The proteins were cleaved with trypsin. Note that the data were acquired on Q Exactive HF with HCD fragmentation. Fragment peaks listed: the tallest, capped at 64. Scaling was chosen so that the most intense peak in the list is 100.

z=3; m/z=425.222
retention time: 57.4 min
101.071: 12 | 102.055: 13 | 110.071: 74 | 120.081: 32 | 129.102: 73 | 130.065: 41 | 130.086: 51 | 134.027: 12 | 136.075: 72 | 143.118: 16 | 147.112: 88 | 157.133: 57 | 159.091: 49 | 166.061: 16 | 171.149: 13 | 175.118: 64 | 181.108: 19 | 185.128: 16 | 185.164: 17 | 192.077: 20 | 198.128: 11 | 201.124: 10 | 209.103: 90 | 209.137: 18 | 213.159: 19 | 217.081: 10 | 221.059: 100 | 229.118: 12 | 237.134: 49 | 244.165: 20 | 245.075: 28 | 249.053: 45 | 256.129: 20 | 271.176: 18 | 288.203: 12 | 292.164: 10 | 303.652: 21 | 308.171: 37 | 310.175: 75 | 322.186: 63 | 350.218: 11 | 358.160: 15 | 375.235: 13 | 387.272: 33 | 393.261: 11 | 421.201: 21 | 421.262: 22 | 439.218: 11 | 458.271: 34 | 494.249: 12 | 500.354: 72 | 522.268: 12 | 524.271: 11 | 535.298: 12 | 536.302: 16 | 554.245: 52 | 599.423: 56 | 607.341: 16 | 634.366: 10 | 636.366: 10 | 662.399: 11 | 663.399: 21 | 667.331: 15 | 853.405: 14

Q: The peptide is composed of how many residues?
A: It contains 10 residues.

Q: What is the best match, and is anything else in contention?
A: LAHVWLDEYK
Confidence: 99%

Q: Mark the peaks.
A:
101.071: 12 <none> | 102.055: 13 <imm. E> | 110.071: 74 <imm. H> | 120.081: 32 <none> | 129.102: 73 <y1-H2O> | 130.065: 41 <none> | 130.086: 51 <y1-NH3> | 134.027: 12 <none> | 136.075: 72 <imm. Y> | 143.118: 16 <none> | 147.112: 88 <y1> | 157.133: 57 <a2> | 159.091: 49 <imm. W> | 166.061: 16 <none> | 171.149: 13 <none> | 175.118: 64 <none> | 181.108: 19 <none> | 185.128: 16 <b2> | 185.164: 17 <none> | 192.077: 20 <none> | 198.128: 11 <none> | 201.124: 10 <none> | 209.103: 90 <none> | 209.137: 18 <none> | 213.159: 19 <none> | 217.081: 10 <none> | 221.059: 100 <none> | 229.118: 12 <none> | 237.134: 49 <none> | 244.165: 20 <none> | 245.075: 28 <none> | 249.053: 45 <none> | 256.129: 20 <none> | 271.176: 18 <none> | 288.203: 12 <none> | 292.164: 10 <y2-H2O> | 303.652: 21 <none> | 308.171: 37 <internal AHV> | 310.175: 75 <y2> | 322.186: 63 <b3> | 350.218: 11 <none> | 358.160: 15 <internal LDE> | 375.235: 13 <none> | 387.272: 33 <none> | 393.261: 11 <none> | 421.201: 21 <none> | 421.262: 22 <none> | 439.218: 11 <y3> | 458.271: 34 <none> | 494.249: 12 <internal AHVW> | 500.354: 72 <none> | 522.268: 12 <none> | 524.271: 11 <none> | 535.298: 12 <none> | 536.302: 16 <none> | 554.245: 52 <y4> | 599.423: 56 <none> | 607.341: 16 <none> | 634.366: 10 <none> | 636.366: 10 <none> | 662.399: 11 <none> | 663.399: 21 <none> | 667.331: 15 <y5> | 853.405: 14 <y6>

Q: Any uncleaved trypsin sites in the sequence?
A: The peptide contains none.

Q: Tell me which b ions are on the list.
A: b2 and b3.

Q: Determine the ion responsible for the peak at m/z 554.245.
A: Peak m/z 554.245 -> y4: the last 4 residues (DEYK), charge 1+.

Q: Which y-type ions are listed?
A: y1, y2, y3, y4, y5 and y6.